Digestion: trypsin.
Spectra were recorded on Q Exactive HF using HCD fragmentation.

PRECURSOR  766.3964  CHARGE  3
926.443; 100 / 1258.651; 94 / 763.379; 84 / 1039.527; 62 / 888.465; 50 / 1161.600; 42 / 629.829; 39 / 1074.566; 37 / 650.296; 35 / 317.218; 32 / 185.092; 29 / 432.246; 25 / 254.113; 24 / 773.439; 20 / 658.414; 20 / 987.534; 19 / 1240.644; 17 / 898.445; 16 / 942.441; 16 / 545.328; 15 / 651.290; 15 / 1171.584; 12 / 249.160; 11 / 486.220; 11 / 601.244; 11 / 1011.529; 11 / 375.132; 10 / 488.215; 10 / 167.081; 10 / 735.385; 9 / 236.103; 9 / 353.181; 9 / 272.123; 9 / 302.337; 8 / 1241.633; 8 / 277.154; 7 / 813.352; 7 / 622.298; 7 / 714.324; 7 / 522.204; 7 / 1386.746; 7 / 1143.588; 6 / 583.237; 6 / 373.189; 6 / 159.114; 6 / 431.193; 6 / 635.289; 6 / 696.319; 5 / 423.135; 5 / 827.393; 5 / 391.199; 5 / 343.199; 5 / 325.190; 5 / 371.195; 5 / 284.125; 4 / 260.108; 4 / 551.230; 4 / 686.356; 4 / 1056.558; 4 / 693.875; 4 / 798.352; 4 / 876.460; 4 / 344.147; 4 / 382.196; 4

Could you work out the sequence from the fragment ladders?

The precursor at m/z 766.3964, charge 3+, has a neutral mass of 2296.167 Da.

Starting from water plus a proton (19.018), the y series reads from the C-terminus:
y(n) 317.218: +298.200 = unidentified residues
y(n) 432.246: +115.028 = D
y(n) 545.328: +113.082 = L/I
y(n) 658.414: +113.086 = L/I
y(n) 773.439: +115.025 = D
y(n) 888.465: +115.026 = D
y(n) 987.534: +99.069 = V
y(n) 1074.566: +87.032 = S
y(n) 1161.600: +87.034 = S
y(n) 1258.651: +97.051 = P
Beyond the last y ion, up to the whole peptide (MH+): 1038.52 = unidentified residues

b series, read from the N-terminus, starting from a proton (1.007):
b(n) 391.199: +390.192 = unidentified residues
b(n) 551.230: +160.031 = C(+57.02)
b(n) 650.296: +99.066 = V
b(n) 763.379: +113.083 = L/I
b(n) 926.443: +163.064 = Y
b(n) 1039.527: +113.084 = L/I

Together the steps give [390.192 Da]C(+57.02)VLYLPSSVDDLLD[298.200 Da], with each open stretch written as its mass. Leu and Ile weigh the same, so both are written L.

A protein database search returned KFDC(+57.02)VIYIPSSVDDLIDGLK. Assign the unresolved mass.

390.192 = KFD (calculated 390.190)
298.200 = GLK (calculated 298.200)
Calculated mass 2296.166 Da; observed 2296.167 Da.

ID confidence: very strong
Peaks accounted for: 159.114: y3²⁺, 167.081: internal PS-H2O, 185.092: internal PS, 249.160: internal IY-CO, 254.113: internal PSS-H2O, 260.108: internal C(+57.02)V, 272.123: internal PSS, 277.154: internal IY, 317.218: y3, 344.147: internal DDL, 373.189: b3-H2O, 375.132: internal DC(+57.02)V, 382.196: b6²⁺, 391.199: b3, 423.135: internal FDC(+57.02), 432.246: y4, 486.220: internal PSSVD, 488.215: internal DC(+57.02)VI, 522.204: internal FDC(+57.02)V, 545.328: y5, 551.230: b4, 601.244: internal PSSVDD, 622.298: a5, 629.829: y12²⁺, 650.296: b5, 658.414: y6, 735.385: a6, 763.379: b6, 773.439: y7, 888.465: y8, 898.445: a7, 926.443: b7, 987.534: y9, 1011.529: a8, 1039.527: b8, 1056.558: y10-H2O, 1074.566: y10, 1143.588: y11-H2O, 1161.600: y11, 1240.644: y12-H2O, 1241.633: y12-NH3, 1258.651: y12